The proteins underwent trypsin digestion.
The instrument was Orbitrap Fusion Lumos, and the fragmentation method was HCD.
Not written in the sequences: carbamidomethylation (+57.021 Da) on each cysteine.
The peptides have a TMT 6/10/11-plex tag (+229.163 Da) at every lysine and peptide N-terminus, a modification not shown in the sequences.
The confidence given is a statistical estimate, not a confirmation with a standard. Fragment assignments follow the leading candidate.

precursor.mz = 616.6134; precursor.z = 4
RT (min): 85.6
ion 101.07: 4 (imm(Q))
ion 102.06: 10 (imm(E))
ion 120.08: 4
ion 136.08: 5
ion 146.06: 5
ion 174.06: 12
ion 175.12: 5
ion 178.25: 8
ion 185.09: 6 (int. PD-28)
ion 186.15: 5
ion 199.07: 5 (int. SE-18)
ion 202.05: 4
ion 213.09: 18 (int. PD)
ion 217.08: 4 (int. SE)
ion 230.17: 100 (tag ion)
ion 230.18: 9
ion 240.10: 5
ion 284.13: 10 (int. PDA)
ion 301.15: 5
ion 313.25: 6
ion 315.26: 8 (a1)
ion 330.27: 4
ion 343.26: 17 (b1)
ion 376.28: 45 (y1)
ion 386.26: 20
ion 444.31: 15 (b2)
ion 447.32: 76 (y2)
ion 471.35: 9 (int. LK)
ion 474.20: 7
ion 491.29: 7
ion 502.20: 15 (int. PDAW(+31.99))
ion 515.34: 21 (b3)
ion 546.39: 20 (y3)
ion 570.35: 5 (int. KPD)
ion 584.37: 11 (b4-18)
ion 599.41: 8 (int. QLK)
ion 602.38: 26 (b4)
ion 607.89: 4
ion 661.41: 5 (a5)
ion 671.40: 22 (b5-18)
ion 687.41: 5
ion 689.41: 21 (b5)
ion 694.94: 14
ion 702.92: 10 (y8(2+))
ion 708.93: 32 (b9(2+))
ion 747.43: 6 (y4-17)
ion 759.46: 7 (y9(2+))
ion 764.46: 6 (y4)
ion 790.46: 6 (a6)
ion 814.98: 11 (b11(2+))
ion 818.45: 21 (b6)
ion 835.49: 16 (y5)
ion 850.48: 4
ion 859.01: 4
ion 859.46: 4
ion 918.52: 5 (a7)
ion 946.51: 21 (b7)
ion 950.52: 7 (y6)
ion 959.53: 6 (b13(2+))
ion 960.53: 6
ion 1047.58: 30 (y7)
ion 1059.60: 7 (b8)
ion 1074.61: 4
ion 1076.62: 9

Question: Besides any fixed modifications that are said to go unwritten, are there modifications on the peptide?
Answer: Yes. Modification list: dioxidation on W13.

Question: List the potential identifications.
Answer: ITASSEQLKPDAW(+31.99)VAK
Assignment confidence: very likely
Competing matches: none